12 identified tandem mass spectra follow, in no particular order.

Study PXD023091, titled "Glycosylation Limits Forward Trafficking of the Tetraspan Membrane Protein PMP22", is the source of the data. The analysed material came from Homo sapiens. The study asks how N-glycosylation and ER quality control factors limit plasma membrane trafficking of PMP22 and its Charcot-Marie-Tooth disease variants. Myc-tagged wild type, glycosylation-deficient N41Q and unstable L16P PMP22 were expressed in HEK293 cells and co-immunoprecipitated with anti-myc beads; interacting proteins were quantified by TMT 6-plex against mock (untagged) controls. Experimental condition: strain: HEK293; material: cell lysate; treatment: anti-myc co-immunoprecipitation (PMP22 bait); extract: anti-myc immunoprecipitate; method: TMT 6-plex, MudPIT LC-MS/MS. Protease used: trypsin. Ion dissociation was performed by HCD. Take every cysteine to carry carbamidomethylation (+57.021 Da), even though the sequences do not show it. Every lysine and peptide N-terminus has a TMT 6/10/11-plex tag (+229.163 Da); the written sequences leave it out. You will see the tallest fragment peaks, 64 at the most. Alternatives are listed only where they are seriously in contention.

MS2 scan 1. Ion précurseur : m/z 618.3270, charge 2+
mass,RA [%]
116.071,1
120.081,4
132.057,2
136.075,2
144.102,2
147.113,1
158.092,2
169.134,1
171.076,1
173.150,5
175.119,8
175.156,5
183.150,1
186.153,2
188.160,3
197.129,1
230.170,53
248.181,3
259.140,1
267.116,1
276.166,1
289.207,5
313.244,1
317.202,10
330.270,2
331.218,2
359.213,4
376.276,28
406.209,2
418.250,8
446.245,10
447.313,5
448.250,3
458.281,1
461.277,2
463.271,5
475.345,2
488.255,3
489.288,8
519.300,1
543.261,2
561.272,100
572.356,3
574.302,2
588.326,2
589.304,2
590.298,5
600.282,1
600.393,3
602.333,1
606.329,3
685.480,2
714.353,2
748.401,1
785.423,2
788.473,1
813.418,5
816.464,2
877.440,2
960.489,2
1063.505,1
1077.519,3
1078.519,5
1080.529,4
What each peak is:
y1+: 175.119
y2+: 276.166
y6+: 748.401
y7+: 877.440
b1+: 359.213
b2+: 488.255
b4+: 714.353
b5+: 813.418
b6+: 960.489
y1-NH3+: 158.092
y2-NH3+: 259.140
y3-NH3+: 406.209
y5-NH3+: 602.333
a1+: 331.218
a3+: 589.304
a5+: 785.423
imm(F): 120.081
whole tag: 230.170
Sequence: EEEPVFTR - 0.90
Intensity explained: 27%; Protein match: Protein PRRC2C (PRRC2C, Q9Y520); Observed mass: 1234.639 Da

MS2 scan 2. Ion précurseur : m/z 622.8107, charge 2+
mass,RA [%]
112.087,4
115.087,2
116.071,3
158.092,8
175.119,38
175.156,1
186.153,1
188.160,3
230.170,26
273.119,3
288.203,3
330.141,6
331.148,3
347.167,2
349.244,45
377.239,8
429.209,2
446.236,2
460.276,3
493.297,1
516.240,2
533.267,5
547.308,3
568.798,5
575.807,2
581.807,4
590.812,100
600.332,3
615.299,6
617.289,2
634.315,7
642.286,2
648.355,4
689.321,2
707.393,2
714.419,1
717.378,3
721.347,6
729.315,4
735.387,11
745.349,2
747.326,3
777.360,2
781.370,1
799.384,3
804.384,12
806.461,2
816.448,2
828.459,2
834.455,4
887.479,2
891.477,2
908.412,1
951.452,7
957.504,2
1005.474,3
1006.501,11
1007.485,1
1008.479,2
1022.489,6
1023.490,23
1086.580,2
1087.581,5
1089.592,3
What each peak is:
y1+: 175.119
y3+: 347.167
y4+: 446.236
y5+: 533.267
y6+: 634.315
y7+: 721.347
b1+: 377.239
b5+: 799.384
y1-NH3+: 158.092
y2-NH3+: 273.119
y3-NH3+: 330.141
y4-NH3+: 429.209
y5-NH3+: 516.240
y6-NH3+: 617.289
y8-CH4SO+: 804.384
b2-CH4SO+: 460.276
b3-CH4SO+: 547.308
b4-CH4SO+: 648.355
b5-CH4SO+: 735.387
b5-H2O+: 781.370
b6-CH4SO+: 834.455
b7-CH4SO+: 891.477
b8-CH4SO+: 1006.501
a1+: 349.244
precursor-CH4SO++: 590.812
imm(R-NH3): 112.087
whole tag: 230.170
Sequence: FM[+15.9949]STSVGDR - 0.99
Intensity explained: 72%; Observed mass: 1243.607 Da

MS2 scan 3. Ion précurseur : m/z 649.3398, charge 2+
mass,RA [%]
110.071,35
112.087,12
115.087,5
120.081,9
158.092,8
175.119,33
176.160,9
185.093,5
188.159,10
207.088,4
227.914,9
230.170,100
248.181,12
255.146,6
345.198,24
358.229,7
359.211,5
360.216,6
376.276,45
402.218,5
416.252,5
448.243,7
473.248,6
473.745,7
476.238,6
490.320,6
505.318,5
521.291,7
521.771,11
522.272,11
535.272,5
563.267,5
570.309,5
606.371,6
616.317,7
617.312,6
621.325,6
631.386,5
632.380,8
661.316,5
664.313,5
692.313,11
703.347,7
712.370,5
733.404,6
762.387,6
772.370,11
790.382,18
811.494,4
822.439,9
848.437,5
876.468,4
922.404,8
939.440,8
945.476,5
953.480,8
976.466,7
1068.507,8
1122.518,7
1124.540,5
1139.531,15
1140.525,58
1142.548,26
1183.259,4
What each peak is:
y1+: 376.276
y2+: 505.318
y3+: 606.371
y5+: 822.439
y6+: 953.480
b1+: 345.198
b2+: 476.238
b3+: 563.267
b4+: 692.313
b6+: 922.404
a2+: 448.243
a3+: 535.272
a4+: 664.313
whole tag: 230.170
Sequence: DMSETEK - 0.99
Intensity explained: 34%; Protein match: NEDD4-binding protein 2 (N4BP2, Q86UW6); Observed mass: 1296.665 Da

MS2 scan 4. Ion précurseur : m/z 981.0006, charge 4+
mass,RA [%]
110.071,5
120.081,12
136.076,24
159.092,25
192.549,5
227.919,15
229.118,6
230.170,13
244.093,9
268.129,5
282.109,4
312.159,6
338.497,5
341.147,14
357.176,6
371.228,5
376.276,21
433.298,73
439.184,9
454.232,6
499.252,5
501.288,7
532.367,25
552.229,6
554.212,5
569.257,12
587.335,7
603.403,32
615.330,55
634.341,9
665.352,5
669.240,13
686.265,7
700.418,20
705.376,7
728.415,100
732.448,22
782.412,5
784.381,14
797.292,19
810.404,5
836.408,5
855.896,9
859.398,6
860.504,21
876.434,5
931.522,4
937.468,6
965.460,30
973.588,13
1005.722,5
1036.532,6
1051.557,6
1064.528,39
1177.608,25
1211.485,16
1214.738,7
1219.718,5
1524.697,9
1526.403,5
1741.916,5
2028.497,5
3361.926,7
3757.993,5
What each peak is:
y1+: 376.276
y2+: 433.298
y3+: 532.367
y4+: 603.403
y5+: 732.448
y6+: 860.504
y7+: 973.588
y9+: 1214.738
b3+: 501.288
b4+: 615.330
b5+: 728.415
b8+: 1051.557
b12+: 1524.697
a4+: 587.335
a5+: 700.418
internal LD: 229.118
internal DQ: 244.093
internal PDQ: 341.147
internal DQL: 357.176
internal PPED: 439.184
internal PDQL: 454.232
internal PPEDD: 554.212
internal PDQLD: 569.257
internal PPEDDD: 669.240
imm(W): 159.092
whole tag: 230.170
Sequence: EAANLPPEDDDQWLDLSPDQLDQLLQEAVGK - 0.90
Intensity explained: 60%; Protein match: Protein ecdysoneless homolog (ECD, O95905); Observed mass: 3919.973 Da

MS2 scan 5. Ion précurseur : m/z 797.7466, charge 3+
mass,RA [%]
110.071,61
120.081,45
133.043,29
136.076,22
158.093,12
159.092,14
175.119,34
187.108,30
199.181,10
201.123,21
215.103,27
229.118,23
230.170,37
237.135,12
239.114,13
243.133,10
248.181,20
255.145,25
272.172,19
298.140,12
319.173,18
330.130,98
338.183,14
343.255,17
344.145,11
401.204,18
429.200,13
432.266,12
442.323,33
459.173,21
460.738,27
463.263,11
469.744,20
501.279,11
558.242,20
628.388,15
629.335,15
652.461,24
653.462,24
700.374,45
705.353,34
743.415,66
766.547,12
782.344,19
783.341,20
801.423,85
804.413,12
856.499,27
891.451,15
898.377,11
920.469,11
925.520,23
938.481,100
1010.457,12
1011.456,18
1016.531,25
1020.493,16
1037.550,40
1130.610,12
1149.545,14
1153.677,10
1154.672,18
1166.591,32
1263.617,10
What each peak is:
y1+: 175.119
y3+: 319.173
y7+: 705.353
y9+: 891.451
y10+: 1020.493
y11+: 1149.545
b2+: 432.266
b4+: 628.388
b5+: 743.415
b6+: 856.499
b7+: 1016.531
y1-NH3+: 158.093
imm(C(cam)): 133.043
whole tag: 230.170
Sequence: TTPVDLCLLEESVGSLEGSR - 0.99
Intensity explained: 22%; Protein match: Protein mono-ADP-ribosyltransferase PARP4 (PARP4, Q9UKK3); Observed mass: 2390.218 Da

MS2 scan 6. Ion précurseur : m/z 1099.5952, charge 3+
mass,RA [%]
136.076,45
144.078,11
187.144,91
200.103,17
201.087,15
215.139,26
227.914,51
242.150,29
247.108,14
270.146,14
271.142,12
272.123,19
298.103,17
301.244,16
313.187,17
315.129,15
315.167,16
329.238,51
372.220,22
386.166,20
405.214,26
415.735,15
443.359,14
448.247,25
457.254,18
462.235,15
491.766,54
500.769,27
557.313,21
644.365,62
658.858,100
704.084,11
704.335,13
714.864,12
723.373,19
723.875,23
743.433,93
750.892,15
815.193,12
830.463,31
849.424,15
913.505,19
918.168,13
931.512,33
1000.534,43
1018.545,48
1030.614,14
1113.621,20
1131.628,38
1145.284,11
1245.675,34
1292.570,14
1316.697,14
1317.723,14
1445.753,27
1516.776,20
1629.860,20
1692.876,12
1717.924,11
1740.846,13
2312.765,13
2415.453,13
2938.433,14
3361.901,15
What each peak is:
b1+: 329.238
b4+: 644.365
b5+: 743.433
b6+: 830.463
b7+: 931.512
b8+: 1018.545
b9+: 1131.628
b10+: 1245.675
b11+: 1316.697
b12+: 1445.753
b13+: 1516.776
b14+: 1629.860
b7-H2O+: 913.505
b8-H2O+: 1000.534
b9-H2O+: 1113.621
a1+: 301.244
internal QAA: 271.142
internal AEA: 272.123
internal ALQ: 313.187
internal NAE: 315.129
internal SLN: 315.167
internal NAEA: 386.166
internal LQY: 405.214
internal YLQG: 462.235
imm(Y): 136.076
Sequence: VPSMVSTSLNAEALQYLQGYLQAASVTLL - 0.90
Intensity explained: 47%; Protein match: Exportin-2 (CSE1L, P55060); Observed mass: 3295.764 Da

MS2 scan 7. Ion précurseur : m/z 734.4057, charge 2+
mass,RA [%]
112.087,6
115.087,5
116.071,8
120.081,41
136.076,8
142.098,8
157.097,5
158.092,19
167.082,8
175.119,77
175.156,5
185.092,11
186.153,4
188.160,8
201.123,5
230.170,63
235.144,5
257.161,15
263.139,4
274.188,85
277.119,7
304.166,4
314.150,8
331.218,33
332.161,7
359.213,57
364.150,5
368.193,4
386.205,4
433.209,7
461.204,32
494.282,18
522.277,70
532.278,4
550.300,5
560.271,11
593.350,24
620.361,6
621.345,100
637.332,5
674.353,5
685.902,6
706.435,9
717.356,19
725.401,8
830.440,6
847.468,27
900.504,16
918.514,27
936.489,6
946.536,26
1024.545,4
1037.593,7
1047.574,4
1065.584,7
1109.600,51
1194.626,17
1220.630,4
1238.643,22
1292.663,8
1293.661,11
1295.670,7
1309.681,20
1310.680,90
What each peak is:
y1+: 175.119
y8+: 1024.545
b6+: 936.489
y1-NH3+: 158.092
precursor-H2O++: 725.401
imm(R-NH3): 112.087
imm(F): 120.081
imm(Y): 136.076
whole tag: 230.170
Sequence: VDTYVEFPLR - 0.90
Intensity explained: 19%; Protein match: Ubiquitin carboxyl-terminal hydrolase 3 (USP3, Q9Y6I4); Observed mass: 1466.797 Da

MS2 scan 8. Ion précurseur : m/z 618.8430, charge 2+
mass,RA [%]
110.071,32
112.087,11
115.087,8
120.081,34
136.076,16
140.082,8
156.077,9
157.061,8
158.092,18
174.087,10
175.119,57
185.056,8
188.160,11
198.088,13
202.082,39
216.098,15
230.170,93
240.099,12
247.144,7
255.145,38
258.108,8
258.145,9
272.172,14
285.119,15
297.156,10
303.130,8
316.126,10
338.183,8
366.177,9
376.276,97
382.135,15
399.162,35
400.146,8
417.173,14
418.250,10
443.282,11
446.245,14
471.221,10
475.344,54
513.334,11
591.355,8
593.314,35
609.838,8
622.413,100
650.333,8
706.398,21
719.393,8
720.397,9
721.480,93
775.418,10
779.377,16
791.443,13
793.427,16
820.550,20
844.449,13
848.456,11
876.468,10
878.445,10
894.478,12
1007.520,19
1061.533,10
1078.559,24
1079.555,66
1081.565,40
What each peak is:
y1+: 175.119
y2+: 272.172
y7+: 791.443
b2+: 446.245
b3+: 593.314
b4+: 706.398
b5+: 793.427
b6+: 894.478
y1-NH3+: 158.092
y2-NH3+: 255.145
b5-H2O+: 775.418
b6-H2O+: 876.468
a2+: 418.250
precursor-H2O++: 609.838
imm(R-NH3): 112.087
imm(F): 120.081
whole tag: 230.170
Sequence: SEFLSTAPR - 0.99
Intensity explained: 30%; Protein match: Origin recognition complex subunit 2 (ORC2, Q13416); Observed mass: 1235.671 Da

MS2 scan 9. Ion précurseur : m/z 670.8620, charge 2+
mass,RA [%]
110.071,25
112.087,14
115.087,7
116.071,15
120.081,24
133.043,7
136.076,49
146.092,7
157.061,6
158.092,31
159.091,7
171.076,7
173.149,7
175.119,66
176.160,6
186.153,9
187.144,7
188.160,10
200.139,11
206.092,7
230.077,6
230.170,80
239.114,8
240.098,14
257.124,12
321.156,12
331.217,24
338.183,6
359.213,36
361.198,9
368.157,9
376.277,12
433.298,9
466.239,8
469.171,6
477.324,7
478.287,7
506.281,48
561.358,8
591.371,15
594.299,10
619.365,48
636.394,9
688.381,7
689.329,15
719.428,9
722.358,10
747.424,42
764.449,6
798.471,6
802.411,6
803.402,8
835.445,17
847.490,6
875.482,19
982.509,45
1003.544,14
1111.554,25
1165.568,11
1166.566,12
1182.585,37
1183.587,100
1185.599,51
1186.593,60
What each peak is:
y1+: 175.119
y2+: 338.183
y3+: 466.239
y4+: 594.299
y5+: 722.358
y6+: 835.445
y7+: 982.509
b1+: 359.213
b2+: 506.281
b3+: 619.365
b4+: 747.424
b5+: 875.482
b6+: 1003.544
y1-NH3+: 158.092
y2-NH3+: 321.156
a1+: 331.217
a2+: 478.287
a3+: 591.371
a4+: 719.428
a5+: 847.490
internal QQ: 257.124
imm(R-NH3): 112.087
imm(F): 120.081
imm(Y): 136.076
whole tag: 230.170
Sequence: EFLQQQYR - 0.99
Intensity explained: 53%; Protein match: Mitotic checkpoint serine/threonine-protein kinase BUB1 (BUB1, O43683); Observed mass: 1339.709 Da

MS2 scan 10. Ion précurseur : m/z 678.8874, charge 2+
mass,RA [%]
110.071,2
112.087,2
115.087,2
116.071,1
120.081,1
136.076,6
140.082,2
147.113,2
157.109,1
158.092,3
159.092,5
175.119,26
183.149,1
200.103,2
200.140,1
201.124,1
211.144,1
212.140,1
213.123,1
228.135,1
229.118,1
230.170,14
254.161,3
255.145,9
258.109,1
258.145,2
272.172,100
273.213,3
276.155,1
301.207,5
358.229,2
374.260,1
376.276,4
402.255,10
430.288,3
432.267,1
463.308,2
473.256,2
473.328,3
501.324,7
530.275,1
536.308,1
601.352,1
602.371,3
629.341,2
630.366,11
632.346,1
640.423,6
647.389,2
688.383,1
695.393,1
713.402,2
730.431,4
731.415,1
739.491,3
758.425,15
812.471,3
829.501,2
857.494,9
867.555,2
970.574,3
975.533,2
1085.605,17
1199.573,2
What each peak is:
y1+: 175.119
y2+: 272.172
b1+: 301.207
b2+: 402.255
b3+: 501.324
b4+: 630.366
b5+: 758.425
b6+: 857.494
b7+: 970.574
b8+: 1085.605
y1-H2O+: 157.109
y1-NH3+: 158.092
y2-H2O+: 254.161
y2-NH3+: 255.145
a1+: 273.213
a2+: 374.260
a3+: 473.328
a4+: 602.371
a5+: 730.431
a6+: 829.501
internal QV-CO: 200.140
internal TV: 201.124
internal QV: 228.135
internal VE: 229.118
internal EQ: 258.109
imm(R-NH3): 112.087
whole tag: 230.170
Sequence: ATVEQVLDPR - 0.99
Intensity explained: 77%; Protein match: Serine/threonine-protein kinase RIO1 (RIOK1, Q9BRS2); Observed mass: 1355.760 Da

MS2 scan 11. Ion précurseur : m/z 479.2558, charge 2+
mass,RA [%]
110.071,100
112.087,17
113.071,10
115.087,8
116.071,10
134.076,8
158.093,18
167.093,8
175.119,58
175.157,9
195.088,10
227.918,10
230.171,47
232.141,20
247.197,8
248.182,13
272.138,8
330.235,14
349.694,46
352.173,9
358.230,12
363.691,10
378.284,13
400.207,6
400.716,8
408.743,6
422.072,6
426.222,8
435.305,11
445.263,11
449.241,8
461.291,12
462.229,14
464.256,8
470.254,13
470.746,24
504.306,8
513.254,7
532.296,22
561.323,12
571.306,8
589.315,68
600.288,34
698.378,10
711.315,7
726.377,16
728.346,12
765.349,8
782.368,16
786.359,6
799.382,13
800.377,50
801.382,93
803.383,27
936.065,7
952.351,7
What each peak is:
y1+: 175.119
y2+: 232.141
y4+: 426.222
y5+: 513.254
y6+: 600.288
b1+: 358.230
b2+: 445.263
b3+: 532.296
b4+: 589.315
b5+: 726.377
b5++: 363.691
y1-NH3+: 158.093
y3-NH3+: 352.173
b4-H2O+: 571.306
a1+: 330.235
a3+: 504.306
a4+: 561.323
a5+: 698.378
precursor-H2O++: 470.254
precursor-NH3++: 470.746
internal GH-CO: 167.093
internal GH: 195.088
imm(H): 110.071
imm(R-NH3): 112.087
whole tag: 230.171
Sequence: QSSGHGR - 0.99
Intensity explained: 55%; Protein match: Hornerin (HRNR, Q86YZ3); Observed mass: 956.497 Da

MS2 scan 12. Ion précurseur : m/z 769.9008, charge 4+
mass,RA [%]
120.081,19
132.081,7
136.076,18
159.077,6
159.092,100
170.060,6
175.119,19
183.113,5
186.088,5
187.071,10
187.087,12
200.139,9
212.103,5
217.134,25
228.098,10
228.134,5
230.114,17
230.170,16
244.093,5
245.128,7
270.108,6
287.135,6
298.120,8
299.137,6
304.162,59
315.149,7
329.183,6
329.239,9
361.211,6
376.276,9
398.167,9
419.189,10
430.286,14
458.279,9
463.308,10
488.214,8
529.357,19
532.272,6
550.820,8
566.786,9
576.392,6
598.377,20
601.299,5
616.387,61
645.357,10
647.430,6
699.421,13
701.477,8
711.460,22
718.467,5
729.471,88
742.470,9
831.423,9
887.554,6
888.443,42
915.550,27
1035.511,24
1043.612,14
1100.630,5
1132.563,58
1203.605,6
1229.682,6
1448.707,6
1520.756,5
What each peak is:
y1+: 175.119
y2+: 304.162
y3+: 419.189
y4+: 532.272
y5+: 645.357
y7+: 831.423
y8+: 888.443
y9+: 1035.511
y10+: 1132.563
y10++: 566.786
y11+: 1203.605
y14+: 1448.707
b1+: 329.239
b2+: 430.286
b3+: 529.357
b4+: 616.387
b5+: 729.471
b6+: 915.550
b7+: 1043.612
b8+: 1100.630
b9+: 1229.682
y2-NH3+: 287.135
b4-H2O+: 598.377
b5-H2O+: 711.460
a5+: 701.477
a6+: 887.554
internal AS: 159.077
internal QG: 186.088
internal GE: 187.071
internal QV-CO: 200.139
internal TQ-H2O: 212.103
internal PF-CO: 217.134
internal QV: 228.134
internal TQ: 230.114
internal GGE: 244.093
internal PF: 245.128
internal TQV: 329.183
internal PFGGE: 488.214
internal PFGGEI: 601.299
imm(F): 120.081
imm(W): 159.092
whole tag: 230.170
Sequence: VTVSLWQGETQVASGTAPFGGEIIDER - 0.99
Intensity explained: 82%; Protein match: Beta-galactosidase (lacZ, P00722); Observed mass: 3075.574 Da